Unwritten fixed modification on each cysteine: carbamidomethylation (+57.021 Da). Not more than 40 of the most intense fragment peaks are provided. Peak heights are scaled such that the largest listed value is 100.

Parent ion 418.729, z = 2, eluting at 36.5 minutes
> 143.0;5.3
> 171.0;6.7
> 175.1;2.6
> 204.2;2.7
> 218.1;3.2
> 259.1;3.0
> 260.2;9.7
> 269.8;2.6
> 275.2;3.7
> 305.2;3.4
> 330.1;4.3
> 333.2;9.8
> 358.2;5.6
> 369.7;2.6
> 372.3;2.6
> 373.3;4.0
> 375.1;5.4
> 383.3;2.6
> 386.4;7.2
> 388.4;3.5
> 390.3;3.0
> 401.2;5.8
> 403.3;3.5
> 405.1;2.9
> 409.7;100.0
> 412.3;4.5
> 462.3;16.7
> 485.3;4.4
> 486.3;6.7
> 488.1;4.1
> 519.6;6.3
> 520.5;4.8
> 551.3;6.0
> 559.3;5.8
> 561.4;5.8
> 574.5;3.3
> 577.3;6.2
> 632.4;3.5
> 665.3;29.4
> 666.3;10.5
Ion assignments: 260.2 y2+ +LK; 561.4 y5+ +VSD; 577.3 b5+; 259.1 b2-NH3+; 559.3 b5-H2O+; 462.3 y4+ or b4+; 409.7 precursor-H2O++
Proposed peptides:
1. QFVSDLK: 95%
Modifications: none
Bonds covered: 2 of 6
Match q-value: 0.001
Taxon: Staphylococcus aureus
Precursor neutral mass: 835.443 Da
Order not fixed by the main ion series: Q1-F2, V3-D5, L6-K7

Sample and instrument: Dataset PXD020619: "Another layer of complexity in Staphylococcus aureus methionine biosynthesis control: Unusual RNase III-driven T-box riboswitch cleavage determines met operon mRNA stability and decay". organism=Staphylococcus aureus subsp. aureus str. Newman. Sample details: strain: Newman; material: cells; medium: chemically defined medium without methionine; treatment: methionine addition after methionine deprivation; dose: 10 mM methionine; time: 240 min after methionine addition; method: Orbitrap Elite, label-free. Cleaved with trypsin. Note that fragmentation was by CID. Fragment m/z values are accurate only to about 0.5.